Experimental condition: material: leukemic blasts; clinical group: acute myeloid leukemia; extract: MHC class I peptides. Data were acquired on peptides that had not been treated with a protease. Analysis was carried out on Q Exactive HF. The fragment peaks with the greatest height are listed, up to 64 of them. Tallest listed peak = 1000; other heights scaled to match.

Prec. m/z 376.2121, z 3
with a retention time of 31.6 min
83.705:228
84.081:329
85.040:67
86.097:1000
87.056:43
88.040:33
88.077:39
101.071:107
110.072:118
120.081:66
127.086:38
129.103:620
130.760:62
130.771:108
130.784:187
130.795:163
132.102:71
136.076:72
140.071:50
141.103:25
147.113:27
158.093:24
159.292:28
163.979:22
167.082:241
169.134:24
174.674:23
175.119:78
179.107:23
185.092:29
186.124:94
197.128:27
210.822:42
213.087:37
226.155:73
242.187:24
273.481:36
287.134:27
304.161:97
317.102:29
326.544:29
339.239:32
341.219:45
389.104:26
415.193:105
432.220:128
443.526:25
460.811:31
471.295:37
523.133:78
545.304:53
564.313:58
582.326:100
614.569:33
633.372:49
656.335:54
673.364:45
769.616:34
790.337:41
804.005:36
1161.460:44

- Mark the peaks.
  [(84.081, "imm. K-NH3"), (86.097, "imm. L/I"), (88.040, "imm. D"), (101.071, "imm. Q"), (158.093, "y1-NH3"), (175.119, "y1"), (197.128, "b4-NH3++"), (242.187, "b2"), (287.134, "y2-NH3"), (304.161, "y2"), (339.239, "b3"), (415.193, "y3-NH3"), (432.220, "y3"), (545.304, "y4"), (564.313, "b6-H2O"), (582.326, "b6")]

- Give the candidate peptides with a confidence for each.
  KLPAGDLQER (prob. 99%)

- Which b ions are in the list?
  b2, b3 and b6.

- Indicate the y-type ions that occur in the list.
  y1, y2, y3 and y4.